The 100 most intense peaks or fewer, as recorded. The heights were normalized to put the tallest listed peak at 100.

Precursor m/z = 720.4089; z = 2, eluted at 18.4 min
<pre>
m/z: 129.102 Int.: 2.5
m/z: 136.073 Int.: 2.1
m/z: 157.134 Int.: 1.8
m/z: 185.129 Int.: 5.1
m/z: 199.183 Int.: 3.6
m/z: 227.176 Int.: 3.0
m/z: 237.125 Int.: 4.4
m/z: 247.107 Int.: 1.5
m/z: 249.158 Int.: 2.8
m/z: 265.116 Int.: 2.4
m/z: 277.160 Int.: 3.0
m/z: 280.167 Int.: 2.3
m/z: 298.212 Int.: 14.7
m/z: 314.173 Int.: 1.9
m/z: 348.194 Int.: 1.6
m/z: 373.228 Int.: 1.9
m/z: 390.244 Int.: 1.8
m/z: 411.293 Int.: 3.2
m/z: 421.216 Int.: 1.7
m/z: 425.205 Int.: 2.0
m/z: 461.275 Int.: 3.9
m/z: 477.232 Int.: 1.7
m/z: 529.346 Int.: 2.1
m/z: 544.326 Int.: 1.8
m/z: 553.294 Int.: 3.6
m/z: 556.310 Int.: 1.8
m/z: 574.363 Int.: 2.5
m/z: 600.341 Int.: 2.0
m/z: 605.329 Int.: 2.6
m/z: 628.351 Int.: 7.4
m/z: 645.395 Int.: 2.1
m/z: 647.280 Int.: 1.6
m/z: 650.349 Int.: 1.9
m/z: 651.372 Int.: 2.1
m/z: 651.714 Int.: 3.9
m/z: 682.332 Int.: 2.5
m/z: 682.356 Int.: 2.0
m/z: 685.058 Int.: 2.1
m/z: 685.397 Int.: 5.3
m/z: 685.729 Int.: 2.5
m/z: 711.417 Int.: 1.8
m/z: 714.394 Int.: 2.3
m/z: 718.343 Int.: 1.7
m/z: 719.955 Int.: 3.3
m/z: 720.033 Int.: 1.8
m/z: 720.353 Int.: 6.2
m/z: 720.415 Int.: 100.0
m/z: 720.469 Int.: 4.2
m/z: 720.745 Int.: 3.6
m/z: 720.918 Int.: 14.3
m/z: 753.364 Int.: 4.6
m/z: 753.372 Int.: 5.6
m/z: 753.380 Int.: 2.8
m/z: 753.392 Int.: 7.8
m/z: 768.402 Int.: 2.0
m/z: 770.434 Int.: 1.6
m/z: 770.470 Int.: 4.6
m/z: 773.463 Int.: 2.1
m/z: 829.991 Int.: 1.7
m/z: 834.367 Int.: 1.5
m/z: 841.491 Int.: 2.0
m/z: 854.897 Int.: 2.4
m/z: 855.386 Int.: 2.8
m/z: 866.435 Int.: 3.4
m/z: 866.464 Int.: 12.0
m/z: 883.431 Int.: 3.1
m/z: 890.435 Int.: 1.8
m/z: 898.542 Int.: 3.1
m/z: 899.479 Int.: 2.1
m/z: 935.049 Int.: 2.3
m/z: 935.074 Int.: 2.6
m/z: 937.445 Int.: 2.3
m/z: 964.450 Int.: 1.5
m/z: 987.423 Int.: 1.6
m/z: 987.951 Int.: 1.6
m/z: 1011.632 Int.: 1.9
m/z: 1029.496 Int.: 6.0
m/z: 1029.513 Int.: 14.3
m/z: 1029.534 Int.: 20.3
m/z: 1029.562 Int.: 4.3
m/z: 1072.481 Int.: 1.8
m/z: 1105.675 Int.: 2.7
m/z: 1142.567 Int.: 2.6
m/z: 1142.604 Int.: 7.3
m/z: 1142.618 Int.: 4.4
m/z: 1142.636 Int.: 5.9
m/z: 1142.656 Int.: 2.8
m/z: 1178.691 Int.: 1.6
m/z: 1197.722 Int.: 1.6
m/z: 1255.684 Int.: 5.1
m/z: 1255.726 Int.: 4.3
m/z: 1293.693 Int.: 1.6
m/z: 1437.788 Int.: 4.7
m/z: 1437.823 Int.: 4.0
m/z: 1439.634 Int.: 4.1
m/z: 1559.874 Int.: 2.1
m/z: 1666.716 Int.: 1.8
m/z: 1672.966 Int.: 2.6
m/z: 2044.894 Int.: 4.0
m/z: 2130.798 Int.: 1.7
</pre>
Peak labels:
| m/z | ion |
|---|---|
| 425.205 | y3 |
| 553.294 | y4 |
| 682.332 | y5 |
| 753.380 | y6 |
| 866.464 | y7 |
| 1029.534 | y8 |
| 1142.604 | y9 |
| 1255.684 | y10 |
| 628.351 | y10++ |
| 185.129 | b2 |
| 298.212 | b3 |
| 411.293 | b4 |
| 574.363 | b5 |
| 1178.691 | b10 |
| 1293.693 | b11 |
| 129.102 | y1-H2O |
| 157.134 | a2 |
| 711.417 | prec-H2O++ |
| 720.415 | prec++ |
| 314.173 | internal-LAE |
| 348.194 | internal-YLA |
| 461.275 | internal-IYLA |
| 477.232 | internal-YLAE |
| 136.073 | imm. Y |
| 720.918 | prec++ iso1 |
Ranked matches:
- AILIYLAEKYDK, 99%
Calculated monoisotopic mass: 1438.8072 Da; Error: -2.7 ppm; Stretches of unproven order: A1-I2

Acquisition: The proteins had been digested by trypsin. Which instrument? Q Exactive HF.